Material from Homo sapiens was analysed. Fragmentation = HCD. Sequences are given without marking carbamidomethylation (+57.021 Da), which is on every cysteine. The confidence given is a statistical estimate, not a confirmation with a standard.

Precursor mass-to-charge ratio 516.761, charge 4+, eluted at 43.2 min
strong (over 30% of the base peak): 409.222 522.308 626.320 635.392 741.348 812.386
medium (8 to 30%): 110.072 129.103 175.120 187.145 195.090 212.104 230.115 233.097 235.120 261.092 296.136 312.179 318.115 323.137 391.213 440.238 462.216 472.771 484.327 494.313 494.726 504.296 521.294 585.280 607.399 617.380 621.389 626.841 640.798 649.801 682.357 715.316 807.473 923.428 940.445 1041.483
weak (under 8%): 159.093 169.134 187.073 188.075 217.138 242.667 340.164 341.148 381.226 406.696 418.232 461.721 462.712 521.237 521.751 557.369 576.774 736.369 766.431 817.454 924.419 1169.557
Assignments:
- y1 +R, 175.12
- y2 +H, 312.18
- y3 +Q, 440.24
- y4 +W, 626.32
- y5 +D, 741.35
- y6 +A, 812.39
- y6^2, 406.70
- y7 +Q, 940.45
- y8 +T, 1041.48
- y10 +GA, 1169.56
- y10^2, 585.28
- y11^2 +E, 649.80
- y12^2 +M, 715.32
- b2 +HG, 195.09
- b3 +T, 296.14
- b4 +L, 409.22
- b5 +L, 522.31
- b6 +I, 635.39
- b7 +M, 766.43
- y7-H2O^2, 461.72
- y7-NH3^2, 462.22
- y11-H2O^2, 640.80
- b4-H2O, 391.21
- b5-H2O, 504.30
- b6-H2O, 617.38
- a4, 381.23
- a5, 494.31
- a6, 607.40
- internal EG, 187.07
- internal TQ-H2O, 212.10
- internal TQ, 230.12
- internal ME-CO, 233.10
- internal ME, 261.09
- internal MEG, 318.12
- immonium H, 110.07
- immonium W, 159.09
Ranked matches:
#1 HGTLLIMEGATQADWQHR: firm
Formula: C89H138N28O27S
Theoretical neutral mass: 2063.0007 Da
Bond coverage: 15 of 17
Observed mass: 2063.015 Da
Residues the ladder does not order: H1-G2, G9-A10